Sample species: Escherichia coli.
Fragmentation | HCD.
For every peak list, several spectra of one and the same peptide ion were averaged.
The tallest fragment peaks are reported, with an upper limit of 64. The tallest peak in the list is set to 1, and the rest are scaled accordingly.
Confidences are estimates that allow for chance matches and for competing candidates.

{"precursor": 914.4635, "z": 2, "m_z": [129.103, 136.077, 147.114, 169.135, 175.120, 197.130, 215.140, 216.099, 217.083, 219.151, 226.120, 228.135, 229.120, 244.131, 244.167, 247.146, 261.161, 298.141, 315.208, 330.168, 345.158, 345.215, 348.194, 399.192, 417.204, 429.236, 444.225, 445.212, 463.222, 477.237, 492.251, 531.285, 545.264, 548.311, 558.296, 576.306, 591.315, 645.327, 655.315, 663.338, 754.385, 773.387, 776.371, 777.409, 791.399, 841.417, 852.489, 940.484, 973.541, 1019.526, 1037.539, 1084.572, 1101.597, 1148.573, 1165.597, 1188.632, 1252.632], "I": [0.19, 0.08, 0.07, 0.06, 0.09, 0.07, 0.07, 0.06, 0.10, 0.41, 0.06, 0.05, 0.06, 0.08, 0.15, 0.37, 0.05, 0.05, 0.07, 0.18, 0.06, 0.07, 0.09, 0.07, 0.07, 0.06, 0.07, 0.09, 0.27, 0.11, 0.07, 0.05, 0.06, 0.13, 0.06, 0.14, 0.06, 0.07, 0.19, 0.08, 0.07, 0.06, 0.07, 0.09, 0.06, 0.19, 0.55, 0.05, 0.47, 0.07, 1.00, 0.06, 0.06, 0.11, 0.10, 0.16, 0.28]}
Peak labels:
- 147.114: y1
- 244.167: y2
- 345.215: y3
- 492.251: y4
- 655.315: y5
- 754.385: y6
- 841.417: y7
- 940.484: y8
- 1037.539: y9
- 1165.597: y10
- 1252.632: y11
- 247.146: b2
- 348.194: b3
- 463.222: b4
- 576.306: b5
- 663.338: b6
- 791.399: b7
- 129.103: y1-18
- 591.315: y5-64
- 777.409: y7-64
- 973.541: y9-64
- 1019.526: y9-18
- 1101.597: y10-64
- 1148.573: y10-17
- 1188.632: y11-64
- 445.212: b4-18
- 558.296: b5-18
- 645.327: b6-18
- 773.387: b7-18
- 219.151: a2
- 548.311: a5
- 169.135: int PV-28
- 197.130: int PV
- 216.099: int SQ
- 217.083: int TD
- 226.120: int QP
- 229.120: int DL
- 330.168: int TDL
- 417.204: int TDLS
- 429.236: int VTDL
- 136.077: imm Y
Peptide: FVTDLSQPVSVYM[+15.9949]TPK
Conf.: 0.99
Alternatives: none close
PTMs: oxidation on M13 | Calculated mass: 1826.9124 Da | Share of listed intensity explained: 79% | Order not fixed by the main ion series: F1-V2